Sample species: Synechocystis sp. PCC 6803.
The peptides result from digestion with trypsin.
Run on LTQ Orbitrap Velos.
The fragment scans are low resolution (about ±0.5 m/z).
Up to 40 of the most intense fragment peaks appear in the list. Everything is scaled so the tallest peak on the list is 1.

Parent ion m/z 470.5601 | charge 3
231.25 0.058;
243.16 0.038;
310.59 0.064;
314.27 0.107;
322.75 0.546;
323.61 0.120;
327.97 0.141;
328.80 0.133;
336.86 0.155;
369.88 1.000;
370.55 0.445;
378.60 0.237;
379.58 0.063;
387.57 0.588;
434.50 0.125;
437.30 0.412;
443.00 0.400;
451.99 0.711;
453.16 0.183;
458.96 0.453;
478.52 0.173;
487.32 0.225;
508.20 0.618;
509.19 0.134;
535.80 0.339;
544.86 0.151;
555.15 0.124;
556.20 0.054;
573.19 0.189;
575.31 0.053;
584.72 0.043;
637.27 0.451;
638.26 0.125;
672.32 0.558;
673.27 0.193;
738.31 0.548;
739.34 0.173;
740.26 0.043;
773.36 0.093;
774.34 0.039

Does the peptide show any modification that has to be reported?
No, none.

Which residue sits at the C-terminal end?
Arginine [R].

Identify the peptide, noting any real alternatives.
{"NKQDSVTEADFR": "99%"}

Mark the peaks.
243.16 (b(2)); 336.86 (b(6)^2); 369.88 (y(6)^2); 387.57 (b(7)^2); 437.30 (y(3)); 451.99 (b(8)^2); 487.32 (b(9)^2); 508.20 (y(4)); 509.19 (y(4)+i); 535.80 (b(10)-18^2); 544.86 (b(10)^2); 555.15 (b(5)-18); 573.19 (b(5)); 575.31 (y(10)-18^2); 584.72 (y(10)^2); 637.27 (y(5)); 638.26 (y(5)+i); 672.32 (b(6)); 673.27 (b(6)+i); 738.31 (y(6)); 739.34 (y(6)+i); 773.36 (b(7)); 774.34 (b(7)+i)

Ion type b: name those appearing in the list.
b2, b5, b6, b7, b8, b9 and b10.

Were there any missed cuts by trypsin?
Count: 1. Location: after K2.